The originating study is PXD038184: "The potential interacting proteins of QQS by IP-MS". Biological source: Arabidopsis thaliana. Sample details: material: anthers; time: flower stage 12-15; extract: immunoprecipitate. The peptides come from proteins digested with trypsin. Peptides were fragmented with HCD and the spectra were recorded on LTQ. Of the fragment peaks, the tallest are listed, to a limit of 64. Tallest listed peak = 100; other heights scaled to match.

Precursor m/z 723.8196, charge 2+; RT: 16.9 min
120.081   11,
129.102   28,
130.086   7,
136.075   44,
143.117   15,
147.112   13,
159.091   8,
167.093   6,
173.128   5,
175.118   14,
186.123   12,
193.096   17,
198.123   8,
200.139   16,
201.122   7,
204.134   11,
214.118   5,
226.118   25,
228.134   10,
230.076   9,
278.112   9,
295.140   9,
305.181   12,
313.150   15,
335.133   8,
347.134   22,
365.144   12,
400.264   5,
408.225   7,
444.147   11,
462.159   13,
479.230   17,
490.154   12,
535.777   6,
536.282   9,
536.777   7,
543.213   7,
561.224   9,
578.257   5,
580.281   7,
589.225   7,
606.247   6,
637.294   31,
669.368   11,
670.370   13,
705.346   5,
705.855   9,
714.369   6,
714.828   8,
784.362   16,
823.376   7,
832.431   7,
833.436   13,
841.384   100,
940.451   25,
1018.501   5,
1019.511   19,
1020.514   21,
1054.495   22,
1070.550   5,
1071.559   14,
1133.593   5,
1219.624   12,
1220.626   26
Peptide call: GDGYNVGFGTC[Propionamide]TGK (0.90)
Modifications: propionamide on C11 | Chemical formula: C61H91N17O22S | Monoisotopic mass: 1445.6245 Da | Mass error: +0.1 ppm | Explained intensity: 48% | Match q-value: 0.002 | Neutral mass: 1445.625 Da | Residues the ladder does not order: G1-G3, G9-T10
Explained peaks: immonium F at 120.081, y1-H2O+ at 129.102, y1-NH3+ at 130.086, immonium Y at 136.075, y1+ at 147.112, y2-H2O+ at 186.123, y2+ at 204.134, int(NV) at 214.118, b3+ at 230.076, int(YN) at 278.112, y3+ at 305.181, int(GYN) at 335.133, y4+ at 479.230, b5-NH3+ at 490.154, a6+ at 578.257, b6-NH3+ at 589.225, b6+ at 606.247, y6+ at 637.294, y7+ at 784.362, y8-H2O+ at 823.376, y8+ at 841.384, y9+ at 940.451, y10+ at 1054.495